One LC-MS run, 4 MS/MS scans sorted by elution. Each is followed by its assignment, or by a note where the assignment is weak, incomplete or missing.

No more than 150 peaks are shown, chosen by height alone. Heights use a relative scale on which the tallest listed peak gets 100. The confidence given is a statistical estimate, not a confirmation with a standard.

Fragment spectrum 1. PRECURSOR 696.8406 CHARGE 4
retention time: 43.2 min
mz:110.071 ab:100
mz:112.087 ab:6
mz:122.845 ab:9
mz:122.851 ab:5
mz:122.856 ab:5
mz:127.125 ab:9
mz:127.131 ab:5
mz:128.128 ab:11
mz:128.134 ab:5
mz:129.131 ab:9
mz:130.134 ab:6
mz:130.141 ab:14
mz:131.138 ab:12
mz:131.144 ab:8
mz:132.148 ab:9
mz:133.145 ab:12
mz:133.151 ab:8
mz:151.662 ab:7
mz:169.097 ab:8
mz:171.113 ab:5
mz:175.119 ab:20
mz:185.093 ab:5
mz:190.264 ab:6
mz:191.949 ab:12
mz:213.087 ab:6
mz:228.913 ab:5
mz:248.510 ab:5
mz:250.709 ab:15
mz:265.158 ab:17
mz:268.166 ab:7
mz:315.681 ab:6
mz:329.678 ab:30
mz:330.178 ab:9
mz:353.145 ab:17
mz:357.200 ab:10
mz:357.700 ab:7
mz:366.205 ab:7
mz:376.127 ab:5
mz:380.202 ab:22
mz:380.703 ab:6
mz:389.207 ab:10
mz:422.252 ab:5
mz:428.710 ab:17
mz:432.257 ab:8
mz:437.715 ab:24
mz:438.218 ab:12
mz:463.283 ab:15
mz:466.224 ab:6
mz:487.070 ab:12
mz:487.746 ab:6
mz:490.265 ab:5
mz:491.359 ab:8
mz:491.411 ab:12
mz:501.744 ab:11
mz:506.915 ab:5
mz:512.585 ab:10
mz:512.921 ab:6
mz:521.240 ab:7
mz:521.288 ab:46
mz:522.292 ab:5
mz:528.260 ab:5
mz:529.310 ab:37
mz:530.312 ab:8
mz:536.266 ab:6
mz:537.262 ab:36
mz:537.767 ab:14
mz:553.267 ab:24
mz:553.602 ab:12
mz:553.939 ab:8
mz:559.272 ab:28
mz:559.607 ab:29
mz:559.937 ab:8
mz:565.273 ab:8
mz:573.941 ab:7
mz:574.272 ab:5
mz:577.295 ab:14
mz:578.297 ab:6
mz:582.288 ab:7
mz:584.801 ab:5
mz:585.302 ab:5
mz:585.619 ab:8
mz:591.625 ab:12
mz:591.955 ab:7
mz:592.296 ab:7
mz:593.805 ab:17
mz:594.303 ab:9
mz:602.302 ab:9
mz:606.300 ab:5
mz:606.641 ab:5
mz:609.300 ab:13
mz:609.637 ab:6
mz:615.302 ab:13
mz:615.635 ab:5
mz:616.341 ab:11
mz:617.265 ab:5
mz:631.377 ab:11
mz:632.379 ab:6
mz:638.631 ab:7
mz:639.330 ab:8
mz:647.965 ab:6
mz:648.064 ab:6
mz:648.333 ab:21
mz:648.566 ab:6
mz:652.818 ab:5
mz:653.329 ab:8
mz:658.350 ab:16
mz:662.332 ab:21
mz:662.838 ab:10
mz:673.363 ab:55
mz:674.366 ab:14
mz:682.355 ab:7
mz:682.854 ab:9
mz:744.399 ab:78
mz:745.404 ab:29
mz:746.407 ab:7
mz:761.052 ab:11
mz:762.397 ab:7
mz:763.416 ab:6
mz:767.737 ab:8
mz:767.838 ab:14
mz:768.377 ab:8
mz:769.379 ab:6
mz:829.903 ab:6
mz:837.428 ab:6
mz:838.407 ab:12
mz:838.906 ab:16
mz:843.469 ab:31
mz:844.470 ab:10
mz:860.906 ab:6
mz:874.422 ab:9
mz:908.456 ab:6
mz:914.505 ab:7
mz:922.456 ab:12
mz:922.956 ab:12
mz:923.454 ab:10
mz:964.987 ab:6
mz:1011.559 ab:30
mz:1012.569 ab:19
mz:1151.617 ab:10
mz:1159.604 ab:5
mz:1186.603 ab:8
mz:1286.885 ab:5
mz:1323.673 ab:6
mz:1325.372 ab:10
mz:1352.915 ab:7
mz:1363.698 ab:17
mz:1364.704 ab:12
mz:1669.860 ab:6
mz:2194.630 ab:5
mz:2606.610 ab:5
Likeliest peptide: [+304.2071]-SEHTN[+0.9840]GAALHPDAS[+79.9663]PAVAGSPAVSR
Conf.: fairly high
Elemental formula: C108[13C]7H184N33[15N]2O43P
Backbone bonds with an ion: 20 of 24
Protein's organism: Mus musculus
Peak assignments: 110.071: imm H, 112.087: imm R-NH3, 127.125: tag reporter, 127.131: tag reporter, 128.128: tag reporter, 128.134: tag reporter, 129.131: tag reporter, 130.134: tag reporter, 130.141: tag reporter, 131.138: tag reporter, 131.144: tag reporter, 132.148: tag reporter, 133.145: tag reporter, 133.151: tag reporter, 169.097: PA internal, 171.113: AV internal, 175.119: y1, 185.093: SP internal, 213.087: PD internal, 265.158: y5++, 268.166: PAV internal, 329.678: b3++, 330.178: b3++ iso1, 380.202: b4++, 380.703: b4++ iso1, 428.710: b5-H2O++, 432.257: y4, 437.715: b5++, 438.218: b5++ iso1, 466.224: b6++, 501.744: b7++, 512.585: b12+++, 512.921: b12+++ iso1, 521.288: b2, 522.292: b2 iso1, 528.260: b8-H2O++, 529.310: y5, 530.312: y5 iso1, 536.266: b13+++, 537.262: b8++, 537.767: b8++ iso1, 584.801: b9-H2O++, 585.302: b9-H2O++ iso1, 593.805: b9++, 594.303: b9++ iso1, 616.341: y6, 647.965: b16+++, 653.329: b10-H2O++, 658.350: b3, 662.332: b10++, 662.838: b10++ iso1, 673.363: y7, 674.366: y7 iso1, 682.355: y15-H3PO4++, 682.854: y15-H3PO4++ iso1, 744.399: y8, 745.404: y8 iso1, 746.407: y8 iso2, 768.377: b12++, 838.407: b14-H3PO4++, 838.906: b14-H3PO4++ iso1, 843.469: y9, 844.470: y9 iso1, 874.422: b5, 914.505: y10, 922.456: b16-H3PO4++, 922.956: b16-H3PO4++ iso1, 923.454: b16-H3PO4++ iso2, 1011.559: y11, 1012.569: y11 iso1, 1151.617: y13-H3PO4, 1186.603: b9, 1323.673: b10, 1363.698: y15-H3PO4, 1364.704: y15-H3PO4 iso1

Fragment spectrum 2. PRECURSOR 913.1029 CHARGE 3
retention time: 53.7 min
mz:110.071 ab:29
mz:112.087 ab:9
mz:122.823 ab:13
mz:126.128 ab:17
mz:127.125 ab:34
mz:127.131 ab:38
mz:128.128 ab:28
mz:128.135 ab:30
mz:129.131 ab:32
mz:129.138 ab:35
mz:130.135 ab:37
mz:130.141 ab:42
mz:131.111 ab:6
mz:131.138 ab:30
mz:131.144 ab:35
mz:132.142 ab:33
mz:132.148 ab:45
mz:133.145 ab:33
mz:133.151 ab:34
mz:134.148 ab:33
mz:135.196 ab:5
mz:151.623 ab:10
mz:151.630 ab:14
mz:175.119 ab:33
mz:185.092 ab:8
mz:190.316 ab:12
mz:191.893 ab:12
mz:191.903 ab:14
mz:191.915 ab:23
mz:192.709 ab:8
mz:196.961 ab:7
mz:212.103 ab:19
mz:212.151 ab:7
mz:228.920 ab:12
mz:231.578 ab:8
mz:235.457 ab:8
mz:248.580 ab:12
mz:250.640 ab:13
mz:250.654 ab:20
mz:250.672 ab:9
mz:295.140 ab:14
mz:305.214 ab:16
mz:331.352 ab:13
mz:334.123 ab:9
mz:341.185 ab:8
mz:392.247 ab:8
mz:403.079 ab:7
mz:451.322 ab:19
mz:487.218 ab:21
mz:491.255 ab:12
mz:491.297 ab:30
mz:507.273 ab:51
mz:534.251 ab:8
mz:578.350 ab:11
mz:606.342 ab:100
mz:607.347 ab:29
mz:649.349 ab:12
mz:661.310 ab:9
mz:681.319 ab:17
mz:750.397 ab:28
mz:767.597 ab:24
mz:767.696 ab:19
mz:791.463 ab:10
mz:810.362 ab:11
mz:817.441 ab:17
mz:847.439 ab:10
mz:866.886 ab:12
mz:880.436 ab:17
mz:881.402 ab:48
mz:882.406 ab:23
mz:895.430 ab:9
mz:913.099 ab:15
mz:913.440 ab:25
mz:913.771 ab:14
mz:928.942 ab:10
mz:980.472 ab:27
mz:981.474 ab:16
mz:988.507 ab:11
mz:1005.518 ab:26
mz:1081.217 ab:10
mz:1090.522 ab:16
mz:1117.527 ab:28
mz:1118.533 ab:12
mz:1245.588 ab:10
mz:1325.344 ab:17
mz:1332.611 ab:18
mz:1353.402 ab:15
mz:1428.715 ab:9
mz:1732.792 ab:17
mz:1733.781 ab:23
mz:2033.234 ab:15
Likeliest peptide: [+304.2071]-SDVPNTSPN[+0.9840]STSQHVAEFETER
Conf.: fairly high
Elemental formula: C108[13C]7H178N30[15N]2O45
Backbone bonds with an ion: 14 of 21
Protein's organism: Mus musculus
Peak assignments: 110.071: imm H, 112.087: imm R-NH3, 126.128: tag reporter, 127.125: tag reporter, 127.131: tag reporter, 128.128: tag reporter, 128.135: tag reporter, 129.131: tag reporter, 129.138: tag reporter, 130.135: tag reporter, 130.141: tag reporter, 131.138: tag reporter, 131.144: tag reporter, 132.142: tag reporter, 132.148: tag reporter, 133.145: tag reporter, 133.151: tag reporter, 134.148: tag reporter, 175.119: y1, 185.092: SP internal, 212.103: PN internal, 305.214: intact tag, 392.247: b1, 507.273: b2, 534.251: y4, 578.350: a3, 606.342: b3, 607.347: b3 iso1, 681.319: y5, 810.362: y6, 817.441: b5, 866.886: y15++, 881.402: y7, 882.406: y7 iso1, 913.099: parent+++, 913.440: parent+++ iso1, 913.771: parent+++ iso2, 928.942: b15++, 980.472: y8, 981.474: y8 iso1, 1005.518: b7, 1117.527: y9, 1118.533: y9 iso1, 1245.588: y10, 1332.611: y11, 1732.792: y15, 1733.781: y15 iso1

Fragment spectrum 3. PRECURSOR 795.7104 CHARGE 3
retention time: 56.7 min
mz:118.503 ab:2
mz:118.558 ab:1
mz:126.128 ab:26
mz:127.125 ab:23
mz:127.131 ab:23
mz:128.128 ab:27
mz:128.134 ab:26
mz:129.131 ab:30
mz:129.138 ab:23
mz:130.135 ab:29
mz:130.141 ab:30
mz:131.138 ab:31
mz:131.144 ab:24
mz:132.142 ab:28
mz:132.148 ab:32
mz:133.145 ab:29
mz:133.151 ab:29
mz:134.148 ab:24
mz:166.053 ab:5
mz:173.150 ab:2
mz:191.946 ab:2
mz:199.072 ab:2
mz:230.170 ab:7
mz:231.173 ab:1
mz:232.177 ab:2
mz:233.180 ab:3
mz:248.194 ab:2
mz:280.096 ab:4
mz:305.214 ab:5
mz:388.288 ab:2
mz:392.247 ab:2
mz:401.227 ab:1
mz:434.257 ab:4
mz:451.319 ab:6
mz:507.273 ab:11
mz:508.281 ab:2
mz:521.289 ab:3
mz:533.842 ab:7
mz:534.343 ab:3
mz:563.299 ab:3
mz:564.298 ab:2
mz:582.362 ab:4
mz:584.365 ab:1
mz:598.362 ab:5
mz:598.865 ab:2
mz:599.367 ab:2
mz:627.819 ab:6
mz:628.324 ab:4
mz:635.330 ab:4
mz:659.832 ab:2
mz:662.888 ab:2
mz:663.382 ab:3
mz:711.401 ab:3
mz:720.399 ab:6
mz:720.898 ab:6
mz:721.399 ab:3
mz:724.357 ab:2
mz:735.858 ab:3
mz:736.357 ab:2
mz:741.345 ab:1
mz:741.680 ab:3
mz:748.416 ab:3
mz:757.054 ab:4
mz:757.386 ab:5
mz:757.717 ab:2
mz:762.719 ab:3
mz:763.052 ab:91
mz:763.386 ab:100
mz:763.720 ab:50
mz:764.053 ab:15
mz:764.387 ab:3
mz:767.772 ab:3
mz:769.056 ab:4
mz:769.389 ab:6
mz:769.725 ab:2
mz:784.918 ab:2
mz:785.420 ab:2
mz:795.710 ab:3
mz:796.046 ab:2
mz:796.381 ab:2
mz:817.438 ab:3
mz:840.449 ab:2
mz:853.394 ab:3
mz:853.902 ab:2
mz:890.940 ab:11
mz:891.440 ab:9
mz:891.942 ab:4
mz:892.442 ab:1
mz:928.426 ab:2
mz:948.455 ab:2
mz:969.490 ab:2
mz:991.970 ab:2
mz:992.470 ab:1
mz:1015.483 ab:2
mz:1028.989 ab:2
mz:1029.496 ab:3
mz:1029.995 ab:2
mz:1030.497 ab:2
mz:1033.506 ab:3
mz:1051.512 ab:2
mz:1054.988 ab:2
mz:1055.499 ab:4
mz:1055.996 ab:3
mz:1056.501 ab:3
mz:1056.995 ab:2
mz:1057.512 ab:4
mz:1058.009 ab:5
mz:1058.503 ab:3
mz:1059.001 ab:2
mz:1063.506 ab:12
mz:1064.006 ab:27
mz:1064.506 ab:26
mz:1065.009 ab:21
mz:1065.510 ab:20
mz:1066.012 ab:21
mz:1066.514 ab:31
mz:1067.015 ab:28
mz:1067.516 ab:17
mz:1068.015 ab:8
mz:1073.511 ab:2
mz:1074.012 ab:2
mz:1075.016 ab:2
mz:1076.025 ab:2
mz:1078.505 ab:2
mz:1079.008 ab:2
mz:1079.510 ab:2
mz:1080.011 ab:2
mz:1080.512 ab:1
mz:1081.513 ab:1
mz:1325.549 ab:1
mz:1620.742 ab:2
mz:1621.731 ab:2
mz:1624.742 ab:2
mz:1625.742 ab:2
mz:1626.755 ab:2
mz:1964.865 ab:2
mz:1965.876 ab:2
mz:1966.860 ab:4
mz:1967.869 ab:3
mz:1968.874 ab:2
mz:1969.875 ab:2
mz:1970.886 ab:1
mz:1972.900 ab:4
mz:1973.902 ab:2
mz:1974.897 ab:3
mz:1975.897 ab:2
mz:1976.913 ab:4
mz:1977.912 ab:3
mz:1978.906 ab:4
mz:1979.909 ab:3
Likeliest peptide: [+304.2071]-SN[+0.9840]GALS[+79.9663]SEEREEEMK[+304.2071]
Conf.: fairly high
Elemental formula: C82[13C]14H160N21[15N]4O40PS
Backbone bonds with an ion: 12 of 14
Protein's organism: Mus musculus
Peak assignments: 126.128: tag reporter, 127.125: tag reporter, 127.131: tag reporter, 128.128: tag reporter, 128.134: tag reporter, 129.131: tag reporter, 129.138: tag reporter, 130.135: tag reporter, 130.141: tag reporter, 131.138: tag reporter, 131.144: tag reporter, 132.142: tag reporter, 132.148: tag reporter, 133.145: tag reporter, 133.151: tag reporter, 134.148: tag reporter, 305.214: intact tag, 392.247: b1, 451.319: y1, 507.273: b2, 508.281: b2 iso1, 563.299: y6++, 582.362: y2, 627.819: y7++, 628.324: y7++ iso1, 635.330: b4, 659.832: b10-H3PO4++, 711.401: y3, 724.357: b11-H3PO4++, 735.858: y9++, 736.357: y9++ iso1, 748.416: b5, 763.052: parent-H3PO4+++, 763.386: parent-H3PO4+++ iso1, 763.720: parent-H3PO4+++ iso2, 764.053: parent-H3PO4+++ iso3, 795.710: parent+++, 796.046: parent+++ iso1, 796.381: parent+++ iso2, 817.438: b6-H3PO4, 840.449: y4, 853.394: b13-H3PO4++, 853.902: b13-H3PO4++ iso1, 890.940: y13-H3PO4++, 891.440: y13-H3PO4++ iso1, 891.942: y13-H3PO4++ iso2, 892.442: y13-H3PO4++ iso3, 948.455: y14-H3PO4++, 969.490: y5, 1033.506: b8-H3PO4

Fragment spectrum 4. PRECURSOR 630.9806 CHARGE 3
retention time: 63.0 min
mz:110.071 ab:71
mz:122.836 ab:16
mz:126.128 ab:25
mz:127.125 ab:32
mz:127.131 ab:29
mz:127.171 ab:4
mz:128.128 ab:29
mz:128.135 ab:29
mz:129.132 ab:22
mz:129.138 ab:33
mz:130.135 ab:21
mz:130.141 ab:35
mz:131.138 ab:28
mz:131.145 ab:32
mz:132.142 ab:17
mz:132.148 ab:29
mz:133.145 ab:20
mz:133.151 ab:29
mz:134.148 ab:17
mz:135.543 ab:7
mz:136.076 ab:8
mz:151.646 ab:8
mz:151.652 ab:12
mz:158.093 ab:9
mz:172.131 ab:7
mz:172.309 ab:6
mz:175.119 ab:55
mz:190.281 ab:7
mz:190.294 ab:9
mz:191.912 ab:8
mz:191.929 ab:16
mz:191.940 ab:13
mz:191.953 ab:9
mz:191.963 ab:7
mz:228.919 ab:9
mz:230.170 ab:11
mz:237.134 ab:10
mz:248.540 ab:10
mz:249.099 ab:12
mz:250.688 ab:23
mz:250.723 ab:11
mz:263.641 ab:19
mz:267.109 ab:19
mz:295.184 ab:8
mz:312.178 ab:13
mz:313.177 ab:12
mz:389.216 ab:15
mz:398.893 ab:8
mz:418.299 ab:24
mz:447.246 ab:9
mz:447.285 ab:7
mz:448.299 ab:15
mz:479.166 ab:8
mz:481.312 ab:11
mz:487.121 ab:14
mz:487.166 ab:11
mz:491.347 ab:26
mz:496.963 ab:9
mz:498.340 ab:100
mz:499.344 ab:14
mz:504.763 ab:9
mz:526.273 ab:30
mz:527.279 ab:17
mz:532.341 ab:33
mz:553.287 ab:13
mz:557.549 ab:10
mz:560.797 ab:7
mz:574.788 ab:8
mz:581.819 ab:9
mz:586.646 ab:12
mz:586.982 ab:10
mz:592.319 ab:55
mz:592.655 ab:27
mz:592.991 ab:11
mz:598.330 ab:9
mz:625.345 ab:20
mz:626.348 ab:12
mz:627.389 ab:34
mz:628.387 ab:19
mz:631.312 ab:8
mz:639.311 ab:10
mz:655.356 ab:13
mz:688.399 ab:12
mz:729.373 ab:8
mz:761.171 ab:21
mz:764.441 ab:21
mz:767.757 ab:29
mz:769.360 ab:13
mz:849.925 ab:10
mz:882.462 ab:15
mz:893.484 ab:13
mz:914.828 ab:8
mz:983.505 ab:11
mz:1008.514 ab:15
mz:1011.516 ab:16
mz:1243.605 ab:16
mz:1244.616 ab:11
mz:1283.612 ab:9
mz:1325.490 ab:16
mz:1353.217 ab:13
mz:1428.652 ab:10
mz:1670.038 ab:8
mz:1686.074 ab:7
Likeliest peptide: [+304.2071]-INSS[+79.9663]PDEHEPLLR
Conf.: medium
Runners-up: [+304.2071]-INS[+79.9663]SPDEHEPLLR (very low)
The fragments leave the site open.
Protein's organism: Mus musculus
Peak assignments (first sequence): 110.071: imm H, 126.128: tag reporter, 127.125: tag reporter, 127.131: tag reporter, 128.128: tag reporter, 128.135: tag reporter, 129.132: tag reporter, 129.138: tag reporter, 130.135: tag reporter, 130.141: tag reporter, 131.138: tag reporter, 131.145: tag reporter, 132.142: tag reporter, 132.148: tag reporter, 133.145: tag reporter, 133.151: tag reporter, 134.148: tag reporter, 158.093: y1-NH3, 175.119: y1, 418.299: b1, 447.246: y7++, 481.312: y4-NH3, 498.340: y4, 499.344: y4 iso1, 504.763: y8++, 532.341: b2, 553.287: y9++, 627.389: y5, 628.387: y5 iso1, 688.399: b4-H3PO4, 764.441: y6, 893.484: y7, 1008.514: y8

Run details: Sample: Mus musculus. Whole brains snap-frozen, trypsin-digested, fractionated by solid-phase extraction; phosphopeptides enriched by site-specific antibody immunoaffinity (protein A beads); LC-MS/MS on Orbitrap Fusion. The sample: material: whole brain; time: postnatal day 21; extract: phosphopeptide immunoaffinity enrichment. Digestion enzyme: trypsin. The mass spectrometer used was Orbitrap Fusion, with HCD as the fragmentation method.